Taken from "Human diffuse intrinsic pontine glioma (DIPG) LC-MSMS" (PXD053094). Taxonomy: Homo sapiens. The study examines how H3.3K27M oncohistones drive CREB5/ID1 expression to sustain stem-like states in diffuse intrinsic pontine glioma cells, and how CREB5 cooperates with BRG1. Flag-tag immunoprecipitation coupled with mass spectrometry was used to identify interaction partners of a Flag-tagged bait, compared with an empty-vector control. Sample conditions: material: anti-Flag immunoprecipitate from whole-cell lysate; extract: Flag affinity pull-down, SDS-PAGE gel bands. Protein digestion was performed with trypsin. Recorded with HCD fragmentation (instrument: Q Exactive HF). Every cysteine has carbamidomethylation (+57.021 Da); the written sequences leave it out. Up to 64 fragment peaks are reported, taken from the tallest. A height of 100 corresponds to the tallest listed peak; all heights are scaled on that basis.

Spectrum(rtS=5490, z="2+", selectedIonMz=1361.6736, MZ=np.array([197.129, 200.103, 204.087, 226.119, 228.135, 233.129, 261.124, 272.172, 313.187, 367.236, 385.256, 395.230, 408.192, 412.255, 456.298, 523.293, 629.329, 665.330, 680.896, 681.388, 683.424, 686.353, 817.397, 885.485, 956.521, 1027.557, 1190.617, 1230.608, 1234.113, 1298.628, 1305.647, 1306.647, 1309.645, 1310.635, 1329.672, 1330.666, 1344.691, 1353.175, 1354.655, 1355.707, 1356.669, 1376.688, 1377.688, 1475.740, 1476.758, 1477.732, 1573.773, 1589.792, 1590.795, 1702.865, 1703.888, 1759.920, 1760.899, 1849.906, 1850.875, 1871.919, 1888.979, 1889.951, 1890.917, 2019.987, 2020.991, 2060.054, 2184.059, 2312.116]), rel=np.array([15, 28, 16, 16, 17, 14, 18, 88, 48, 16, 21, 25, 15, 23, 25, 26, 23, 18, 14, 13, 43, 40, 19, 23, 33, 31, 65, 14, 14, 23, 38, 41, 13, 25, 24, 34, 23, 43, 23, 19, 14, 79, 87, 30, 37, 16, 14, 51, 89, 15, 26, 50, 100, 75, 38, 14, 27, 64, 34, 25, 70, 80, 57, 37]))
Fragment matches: 272.172 [y2 +PR], 385.256 [y3 +L], 456.298 [y4 +A], 683.424 [y6 +QV], 885.485 [y8 +SD], 956.521 [y9 +A], 1027.557 [y10 +A], 1190.617 [y11 +Y], 1305.647 [y12 +D], 1376.688 [y13 +A], 1475.740 [y14 +V], 1589.792 [y15 +N], 1702.865 [y16 +L], 1759.920 [y17 +G], 2019.987 [y19 +ME], 200.103 [b2 +QA], 313.187 [b3 +L], 412.255 [b4 +V], 1871.919 [y18-NH3], 395.230 [b4-NH3], 523.293 [b5-NH3], 686.353 [b6-NH3], 817.397 [b7-NH3], 1329.672 [b12-NH3], 1353.175 [precursor-NH3++], 228.135 [VQ internal], 1306.647 [y12 isotope], 1330.666 [b12-NH3 isotope], 1377.688 [y13 isotope], 1590.795 [y15 isotope]
Candidate: QALVQYMEGLNVADYAASDQVALPR
Confidence: confident
PTMs: none | Molecular formula: C119H188N32O39S | Precursor error: -3.9 ppm | Share of listed intensity explained: 53% | Protein match: Zinc finger CCCH domain-containing protein 7B (ZC3H7B, Q9UGR2) | Location: 54-78 | Precursor neutral mass: 2721.333 Da | Order not shown by the fragments: Q1-A2, Q5-Y6, M7-E8, S18-D19, Q20-V21, P24-R25